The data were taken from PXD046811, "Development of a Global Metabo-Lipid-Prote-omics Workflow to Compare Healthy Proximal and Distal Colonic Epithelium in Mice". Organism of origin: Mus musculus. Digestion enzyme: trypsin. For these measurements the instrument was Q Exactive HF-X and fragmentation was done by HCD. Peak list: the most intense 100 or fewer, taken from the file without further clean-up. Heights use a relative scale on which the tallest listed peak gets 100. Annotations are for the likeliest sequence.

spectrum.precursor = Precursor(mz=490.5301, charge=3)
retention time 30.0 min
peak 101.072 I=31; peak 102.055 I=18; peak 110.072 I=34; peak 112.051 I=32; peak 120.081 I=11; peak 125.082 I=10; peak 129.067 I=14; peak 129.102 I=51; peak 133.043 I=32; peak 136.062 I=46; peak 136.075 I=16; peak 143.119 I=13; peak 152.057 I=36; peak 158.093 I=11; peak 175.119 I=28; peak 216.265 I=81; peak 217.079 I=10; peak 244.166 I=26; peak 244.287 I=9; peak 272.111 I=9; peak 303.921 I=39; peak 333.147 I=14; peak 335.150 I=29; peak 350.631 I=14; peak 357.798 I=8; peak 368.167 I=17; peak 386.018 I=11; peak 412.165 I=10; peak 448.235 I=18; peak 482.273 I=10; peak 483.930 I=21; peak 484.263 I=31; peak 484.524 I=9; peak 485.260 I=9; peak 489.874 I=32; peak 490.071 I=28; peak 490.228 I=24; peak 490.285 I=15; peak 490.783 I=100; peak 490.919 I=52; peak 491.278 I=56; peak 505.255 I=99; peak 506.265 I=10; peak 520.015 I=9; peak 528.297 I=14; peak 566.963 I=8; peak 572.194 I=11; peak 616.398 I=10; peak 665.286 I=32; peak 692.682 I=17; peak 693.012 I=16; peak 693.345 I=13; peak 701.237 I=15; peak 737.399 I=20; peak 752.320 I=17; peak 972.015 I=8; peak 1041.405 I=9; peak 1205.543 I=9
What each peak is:
- 101.072: a1
- 102.055: immonium E
- 110.072: immonium H
- 133.043: immonium C(cam)
- 136.075: immonium Y
- 158.093: y1-NH3
- 175.119: y1
- 333.147: y5^2
- 335.150: y2
- 350.631: b5-H2O^2
- 412.165: b3-NH3
- 448.235: y3
- 484.524: parent-H2O^3
- 505.255: y4
- 572.194: b4-NH3
- 665.286: y5
- 701.237: b5-NH3
- 752.320: y6
Peptide: QYHC[+57.0215]ESC[+57.0215]GIC[+57.0215]R (99%)
Formula: C57H88N20O20S3 | Mass error: +2.6 ppm | Matched intensity: 32% | Cleavages seen: 6 of 10 | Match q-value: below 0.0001 | From protein: RING finger and CHY zinc finger domain-containing protein 1 (Rchy1, Q9CR50) | Organism: Mus musculus | Residues whose order the peaks leave open: Q1-E5